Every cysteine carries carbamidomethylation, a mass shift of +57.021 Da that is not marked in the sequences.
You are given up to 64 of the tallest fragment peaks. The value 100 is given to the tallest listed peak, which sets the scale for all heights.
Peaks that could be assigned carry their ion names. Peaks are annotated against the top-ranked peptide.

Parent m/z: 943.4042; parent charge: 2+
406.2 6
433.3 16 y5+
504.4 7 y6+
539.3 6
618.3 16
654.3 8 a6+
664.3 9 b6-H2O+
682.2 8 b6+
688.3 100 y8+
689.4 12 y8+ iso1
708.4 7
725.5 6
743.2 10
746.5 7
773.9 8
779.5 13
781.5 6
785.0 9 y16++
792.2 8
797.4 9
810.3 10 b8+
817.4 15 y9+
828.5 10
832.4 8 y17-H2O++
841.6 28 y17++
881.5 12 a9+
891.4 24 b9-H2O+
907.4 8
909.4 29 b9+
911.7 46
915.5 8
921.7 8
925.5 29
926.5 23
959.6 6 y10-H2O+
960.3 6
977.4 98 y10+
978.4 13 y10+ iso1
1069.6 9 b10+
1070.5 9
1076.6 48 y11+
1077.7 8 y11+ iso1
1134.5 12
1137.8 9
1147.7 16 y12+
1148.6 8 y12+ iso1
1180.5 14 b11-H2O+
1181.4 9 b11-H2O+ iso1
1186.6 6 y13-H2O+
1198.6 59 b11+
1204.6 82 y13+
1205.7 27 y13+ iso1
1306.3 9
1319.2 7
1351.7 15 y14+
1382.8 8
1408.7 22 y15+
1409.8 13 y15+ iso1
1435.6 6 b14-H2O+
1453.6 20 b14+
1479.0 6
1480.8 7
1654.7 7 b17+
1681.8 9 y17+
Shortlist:
1. GM(ox)LCGFGAVCEPSAGGSGR | high
Modifications: oxidation on M2
Chemical formula: C75H120N24O27S3
Monoisotopic mass: 1884.7917 Da
Precursor mass error: +1.1 ppm
Bonds covered: 13 of 18
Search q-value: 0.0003
Measured neutral mass: 1884.794 Da
Order taken from the database: G1-M2, P12-S13, G15-S17, G18-R19

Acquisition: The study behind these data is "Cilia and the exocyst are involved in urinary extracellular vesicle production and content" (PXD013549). The origin of the sample is Canis lupus familiaris. Sample details: strain: MDCK; material: extracellular vesicles from conditioned medium; medium: MEM with 5% exosome-depleted FBS; extract: ultracentrifugation pellet, tryptic digest. The peptides result from digestion with trypsin. Instrument = LTQ Orbitrap Elite. Fragments were measured at unit resolution, so match them within 0.5 m/z.